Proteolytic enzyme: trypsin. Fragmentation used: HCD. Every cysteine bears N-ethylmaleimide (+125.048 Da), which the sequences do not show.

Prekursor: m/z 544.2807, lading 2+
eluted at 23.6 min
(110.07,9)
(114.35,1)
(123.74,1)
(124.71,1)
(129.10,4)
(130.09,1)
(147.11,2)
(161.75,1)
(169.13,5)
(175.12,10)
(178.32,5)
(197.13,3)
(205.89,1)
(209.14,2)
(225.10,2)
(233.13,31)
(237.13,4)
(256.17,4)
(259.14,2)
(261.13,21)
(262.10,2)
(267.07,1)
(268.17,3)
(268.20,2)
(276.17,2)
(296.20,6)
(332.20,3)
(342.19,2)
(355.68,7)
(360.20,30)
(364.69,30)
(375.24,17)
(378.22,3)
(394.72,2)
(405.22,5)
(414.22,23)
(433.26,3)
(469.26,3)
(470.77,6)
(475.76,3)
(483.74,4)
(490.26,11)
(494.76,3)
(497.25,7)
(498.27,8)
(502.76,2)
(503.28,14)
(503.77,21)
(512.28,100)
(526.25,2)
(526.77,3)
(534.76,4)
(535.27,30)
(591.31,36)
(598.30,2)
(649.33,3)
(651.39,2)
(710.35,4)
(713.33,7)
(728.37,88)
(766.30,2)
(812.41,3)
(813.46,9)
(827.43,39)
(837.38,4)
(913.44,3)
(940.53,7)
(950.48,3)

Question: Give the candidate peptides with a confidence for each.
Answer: M[+15.9949]LVHTDVTR
Confidence in the match: very high, 99%

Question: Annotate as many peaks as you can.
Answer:
110.07	Imm-H
175.12	y1
197.13	b2-CH4SO
209.14	int VH-CO
233.13	a2
237.13	int VH
259.14	y2-NH3
261.13	b2
276.17	y2
296.20	b3-CH4SO
332.20	a3
342.19	b3-H2O
355.68	y6-H2O++
360.20	b3
364.69	y6++
375.24	y3
405.22	y7-H2O++
414.22	y7++
433.26	b4-CH4SO
469.26	a4
470.77	y8++
490.26	y4
497.25	b4
512.28	precursor-CH4SO++
535.27	precursor-H2O++
591.31	y5
598.30	b5
649.33	b6-CH4SO
710.35	y6-H2O
713.33	b6
728.37	y6
812.41	b7
827.43	y7
913.44	b8
940.53	y8

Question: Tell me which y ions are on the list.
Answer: y1, y2, y3, y4, y5, y6, y7 and y8.

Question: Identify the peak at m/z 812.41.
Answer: What appears at m/z 812.41 is b7, namely the first 7 residues (MLVHTDV), charge 1+.

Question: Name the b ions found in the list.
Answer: b2, b3, b4, b5, b6, b7 and b8.